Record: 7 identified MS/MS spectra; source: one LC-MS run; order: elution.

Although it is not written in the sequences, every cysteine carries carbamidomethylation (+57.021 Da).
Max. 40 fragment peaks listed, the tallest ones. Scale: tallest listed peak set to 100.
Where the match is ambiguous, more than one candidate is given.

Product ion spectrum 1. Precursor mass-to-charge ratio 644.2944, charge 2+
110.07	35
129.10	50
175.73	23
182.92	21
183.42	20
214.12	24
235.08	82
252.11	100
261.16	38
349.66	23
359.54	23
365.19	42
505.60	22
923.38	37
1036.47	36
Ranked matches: {"NHLMCEEINK": 0.90}
Formula: C52H86N16O18S2
Error: -0.4 ppm
Cleavages seen: 3 of 9
Organism: Helicobacter pylori
Order taken from the database: N1-H2, M4-I8, N9-K10
Peak identities: 110.07: imm. H; 129.10: y1-H2O+; 235.08: b2-NH3+; 252.11: b2+; 261.16: y2+; 365.19: b3+; 923.38: y7+; 1036.47: y8+

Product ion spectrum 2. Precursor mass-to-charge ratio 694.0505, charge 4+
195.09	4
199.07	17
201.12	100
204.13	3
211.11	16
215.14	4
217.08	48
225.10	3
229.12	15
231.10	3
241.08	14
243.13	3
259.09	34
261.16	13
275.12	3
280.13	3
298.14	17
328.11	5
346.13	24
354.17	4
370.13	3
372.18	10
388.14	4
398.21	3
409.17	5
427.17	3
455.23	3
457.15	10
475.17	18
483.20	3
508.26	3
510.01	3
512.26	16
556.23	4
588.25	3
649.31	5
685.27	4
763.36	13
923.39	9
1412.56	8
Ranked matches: {"EVSEEEILASHHGGGTGCCGGHGGHGGK": 0.90}
Formula: C110H169N39O42S2
Error: +0.0 ppm
Cleavages seen: 10 of 27
Organism: Helicobacter pylori
Order taken from the database: E1-V2, S3-H12, G13-C18, G27-K28
Peak identities: 195.09: internal HG; 199.07: internal SE-H2O; 201.12: a2+; 204.13: y2+; 211.11: b2-H2O+; 215.14: internal EI-CO; 217.08: internal SE; 225.10: internal SH; 229.12: b2+; 231.10: internal EE-CO; 241.08: internal EE-H2O; 243.13: internal EI; 259.09: internal EE; 261.16: y3+; 275.12: internal HH; 298.14: b3-H2O+; 328.11: internal SEE-H2O; 346.13: internal SEE; 354.17: internal EEI-H2O; 370.13: internal EEE-H2O; 372.18: internal EEI; 388.14: internal EEE; 398.21: y4+; 455.23: y5+; 475.17: internal SEEE; 512.26: y6+; 556.23: b5-H2O+; 649.31: y7+; 685.27: b6-H2O+; 763.36: y9+; 923.39: y10+; 1412.56: y16+

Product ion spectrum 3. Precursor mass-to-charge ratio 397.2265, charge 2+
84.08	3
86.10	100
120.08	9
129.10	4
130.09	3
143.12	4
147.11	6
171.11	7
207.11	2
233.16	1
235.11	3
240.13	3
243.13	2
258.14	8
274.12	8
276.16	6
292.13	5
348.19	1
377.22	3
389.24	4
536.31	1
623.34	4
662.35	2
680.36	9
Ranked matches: {"LGSFIEK": 0.99}
Formula: C37H60N8O11
Error: +0.4 ppm
Cleavages seen: 6 of 6
Order taken from the database: none
Peak identities: 84.08: imm. K-NH3; 86.10: imm. L/I; 120.08: imm. F; 129.10: y1-H2O+; 130.09: y1-NH3+; 143.12: a2+; 147.11: y1+; 171.11: b2+; 207.11: internal SF-CO; 235.11: internal SF; 240.13: b3-H2O+; 243.13: internal IE; 258.14: b3+; 274.12: internal GSF-H2O; 276.16: y2+; 292.13: internal GSF; 348.19: internal SFI; 389.24: y3+; 536.31: y4+; 623.34: y5+; 662.35: y6-H2O+; 680.36: y6+

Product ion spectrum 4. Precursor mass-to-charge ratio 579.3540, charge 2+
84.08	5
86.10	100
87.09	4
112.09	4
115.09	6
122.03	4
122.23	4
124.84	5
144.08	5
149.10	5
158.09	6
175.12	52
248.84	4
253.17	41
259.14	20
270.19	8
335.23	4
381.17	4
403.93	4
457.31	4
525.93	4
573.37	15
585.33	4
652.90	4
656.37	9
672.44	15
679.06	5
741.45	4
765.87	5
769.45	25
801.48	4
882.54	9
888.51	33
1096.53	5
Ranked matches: {"LRSEVALITR": 0.99}
Formula: C50H92N16O15
Error: +0.6 ppm
Cleavages seen: 8 of 9
Organism: Helicobacter pylori
Order taken from the database: L1-R2
Peak identities: 86.10: imm. L/I; 112.09: imm. R-NH3; 158.09: y1-NH3+; 175.12: y1+; 253.17: b2-NH3+; 259.14: y2-NH3+; 270.19: b2+; 573.37: y5+; 585.33: b5+; 656.37: b6+; 672.44: y6+; 769.45: b7+; 801.48: y7+; 882.54: b8+; 888.51: y8+

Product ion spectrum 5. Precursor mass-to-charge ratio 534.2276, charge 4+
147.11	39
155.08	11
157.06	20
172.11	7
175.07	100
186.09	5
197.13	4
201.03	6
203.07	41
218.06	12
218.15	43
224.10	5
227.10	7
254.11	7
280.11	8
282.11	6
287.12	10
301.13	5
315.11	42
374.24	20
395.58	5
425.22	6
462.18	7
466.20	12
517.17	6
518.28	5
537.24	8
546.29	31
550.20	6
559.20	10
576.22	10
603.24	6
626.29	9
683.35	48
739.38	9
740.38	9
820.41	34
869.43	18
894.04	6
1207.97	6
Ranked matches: {"DSPGCFNAGNMYHHGDGVAK": 0.90}
Formula: C89H128N28O30S2
Error: +1.0 ppm
Cleavages seen: 8 of 19
Order taken from the database: D1-S2, P3-C5, F6-Y12, G15-D16, G17-V18
Peak identities: 147.11: y1+; 155.08: internal PG; 175.07: a2+; 186.09: internal NA; 203.07: b2+; 218.06: internal GC; 218.15: y2+; 282.11: b3-H2O+; 301.13: internal YH; 315.11: internal PGC; 374.24: y4+; 462.18: internal PGCF; 517.17: b5+; 546.29: y6+; 576.22: internal PGCFN; 683.35: y7+; 820.41: y8+

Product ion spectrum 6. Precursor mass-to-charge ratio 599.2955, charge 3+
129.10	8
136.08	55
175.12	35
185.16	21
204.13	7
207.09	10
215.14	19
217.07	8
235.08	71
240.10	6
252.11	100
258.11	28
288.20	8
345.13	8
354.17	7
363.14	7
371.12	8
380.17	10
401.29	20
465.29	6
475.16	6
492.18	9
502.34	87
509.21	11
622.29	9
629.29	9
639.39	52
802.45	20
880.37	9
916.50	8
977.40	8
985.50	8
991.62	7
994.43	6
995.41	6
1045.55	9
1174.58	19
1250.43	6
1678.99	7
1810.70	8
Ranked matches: {"NHQEIEENYHTLIR": 0.99}
Formula: C77H118N24O26
Error: -0.1 ppm
Cleavages seen: 12 of 13
Organism: Helicobacter pylori
Order taken from the database: N1-H2
Peak identities: 136.08: imm. Y; 175.12: y1+; 215.14: internal TL; 235.08: b2-NH3+; 240.10: internal QE-H2O; 252.11: b2+; 258.11: internal QE; 288.20: y2+; 363.14: b3-NH3+; 380.17: b3+; 401.29: y3+; 492.18: b4-NH3+; 502.34: y4+; 509.21: b4+; 622.29: b5+; 639.39: y5+; 802.45: y6+; 880.37: b7+; 916.50: y7+; 977.40: b8-NH3+; 994.43: b8+; 1045.55: y8+; 1174.58: y9+

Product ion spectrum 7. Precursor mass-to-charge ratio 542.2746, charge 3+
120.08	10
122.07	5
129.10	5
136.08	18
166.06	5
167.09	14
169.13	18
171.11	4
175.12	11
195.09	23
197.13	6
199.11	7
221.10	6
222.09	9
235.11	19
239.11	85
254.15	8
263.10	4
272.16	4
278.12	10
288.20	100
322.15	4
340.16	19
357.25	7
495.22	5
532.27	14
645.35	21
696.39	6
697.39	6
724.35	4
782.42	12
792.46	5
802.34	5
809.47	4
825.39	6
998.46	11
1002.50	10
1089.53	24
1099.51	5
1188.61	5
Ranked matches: {"THTPVSGYHIEDLR": 0.99}
Formula: C71H109N21O23
Error: +0.9 ppm
Cleavages seen: 10 of 13
Organism: Helicobacter pylori
Order taken from the database: T1-H2, G7-Y8, E11-D12
Peak identities: 136.08: imm. Y; 169.13: internal PV-CO; 171.11: internal TP-CO; 175.12: y1+; 197.13: internal PV; 199.11: internal TP; 221.10: b2-H2O+; 239.11: b2+; 288.20: y2+; 322.15: b3-H2O+; 340.16: b3+; 495.22: internal HIED; 532.27: y4+; 645.35: y5+; 782.42: y6+; 825.39: b8-H2O+; 1002.50: y8+; 1089.53: y9+; 1188.61: y10+
Further peaks fit a co-eluting peptide: ASLIAMHPIK (2+), giving 272.16: b3+; 357.25: y3+; 696.39: y6+; 809.47: y7+

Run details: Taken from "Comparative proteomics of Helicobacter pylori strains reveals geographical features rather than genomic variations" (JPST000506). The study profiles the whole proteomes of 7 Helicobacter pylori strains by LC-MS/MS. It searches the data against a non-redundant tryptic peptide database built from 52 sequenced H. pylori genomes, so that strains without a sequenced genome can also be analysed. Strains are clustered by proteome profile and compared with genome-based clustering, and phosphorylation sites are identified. Peptides were generated by digestion with trypsin.